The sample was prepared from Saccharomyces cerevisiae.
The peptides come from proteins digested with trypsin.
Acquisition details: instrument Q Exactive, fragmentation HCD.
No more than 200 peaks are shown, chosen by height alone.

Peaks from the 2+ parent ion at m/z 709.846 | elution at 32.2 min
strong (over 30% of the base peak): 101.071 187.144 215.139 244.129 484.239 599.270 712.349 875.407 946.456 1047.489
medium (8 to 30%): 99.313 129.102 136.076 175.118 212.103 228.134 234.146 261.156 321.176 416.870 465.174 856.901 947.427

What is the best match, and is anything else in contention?
SGVQTAYIDYSSK
Conf.: very high, 99%

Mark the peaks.
| m/z | ion |
|---|---|
| 234.146 | y2 |
| 321.176 | y3 |
| 484.239 | y4 |
| 599.270 | y5 |
| 712.349 | y6 |
| 875.407 | y7 |
| 946.456 | y8 |
| 1047.489 | y9 |
| 244.129 | b3 |
| 129.102 | y1-H2O |
| 228.134 | internal-VQ |
| 101.071 | immonium Q |
| 136.076 | immonium Y |

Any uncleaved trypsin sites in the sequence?
Missed sites: 0.

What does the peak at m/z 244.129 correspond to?
m/z: 244.129 | Ion: b3 | Description: the first 3 residues (SGV), charge 1+

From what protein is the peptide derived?
Exosome complex component RRP40 (RRP40, Q08285), residues 50 to 62.

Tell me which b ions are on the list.
b3.